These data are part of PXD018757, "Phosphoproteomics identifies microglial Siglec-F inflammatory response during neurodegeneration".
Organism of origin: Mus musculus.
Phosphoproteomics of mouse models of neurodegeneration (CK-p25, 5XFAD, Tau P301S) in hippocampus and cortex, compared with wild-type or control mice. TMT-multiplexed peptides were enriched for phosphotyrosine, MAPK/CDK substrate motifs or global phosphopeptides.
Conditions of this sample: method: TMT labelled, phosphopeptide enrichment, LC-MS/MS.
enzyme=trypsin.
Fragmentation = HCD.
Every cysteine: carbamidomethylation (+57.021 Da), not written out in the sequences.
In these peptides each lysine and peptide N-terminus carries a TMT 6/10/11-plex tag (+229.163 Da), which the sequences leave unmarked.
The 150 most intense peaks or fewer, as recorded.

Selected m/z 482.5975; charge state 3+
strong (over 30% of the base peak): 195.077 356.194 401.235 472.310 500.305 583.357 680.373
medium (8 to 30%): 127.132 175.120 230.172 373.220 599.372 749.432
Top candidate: GNVVPS[Phospho]PLPTR, probability 0.99
Mods: phosphorylation on S6 | Elemental formula: C58[13C]4H106N16[15N]O20P | Share of listed intensity explained: 85% | Species: Mus musculus | Measured neutral mass: 1444.771 Da | Order not fixed by the main ion series: G1-N2, P5-S6, P7-L8, P9-T10
Fragment matches:
- 175.120: y1
- 373.220: y3
- 583.357: y5
- 401.235: b2
- 500.305: b3
- 599.372: b4
- 356.194: y3-17
- 749.432: y7-98
- 472.310: a3
- 230.172: intact tag
- 127.132: reporter